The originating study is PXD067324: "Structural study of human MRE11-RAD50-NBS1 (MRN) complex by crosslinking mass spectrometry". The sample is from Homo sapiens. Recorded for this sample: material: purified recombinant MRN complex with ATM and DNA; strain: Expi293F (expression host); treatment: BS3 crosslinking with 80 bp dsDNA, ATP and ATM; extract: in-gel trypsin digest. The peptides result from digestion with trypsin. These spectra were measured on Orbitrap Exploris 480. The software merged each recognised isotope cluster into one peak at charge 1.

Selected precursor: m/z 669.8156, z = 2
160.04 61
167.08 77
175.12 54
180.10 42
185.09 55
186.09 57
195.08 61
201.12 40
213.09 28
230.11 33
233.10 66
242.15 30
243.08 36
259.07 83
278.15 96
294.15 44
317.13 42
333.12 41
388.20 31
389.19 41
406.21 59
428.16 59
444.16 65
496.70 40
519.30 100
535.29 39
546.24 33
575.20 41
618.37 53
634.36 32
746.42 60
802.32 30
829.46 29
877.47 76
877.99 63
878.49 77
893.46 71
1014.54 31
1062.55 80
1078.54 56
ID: EM[+15.9949]GQMQVLQMK (55%); alternatively EMGQM[+15.9949]QVLQMK (45%)
From protein: DNA repair protein RAD50 (RAD50, Q92878); Location: 1044-1054; Observed mass: 1337.617 Da
Fragment assignments (best match): {"519.30": "y4", "278.15": "y2", "259.07": "b2-H2O", "1062.55": "y9", "877.47": "y7", "444.16": "b4-H2O", "746.42": "y6", "406.21": "y3", "618.37": "y5", "317.13": "int GQM", "333.12": "int M[+15.9949]GQ", "575.20": "b5-H2O", "389.19": "y3-NH3", "388.20": "y3-H2O", "802.32": "b7-H2O", "213.09": "b2-CH4SO"}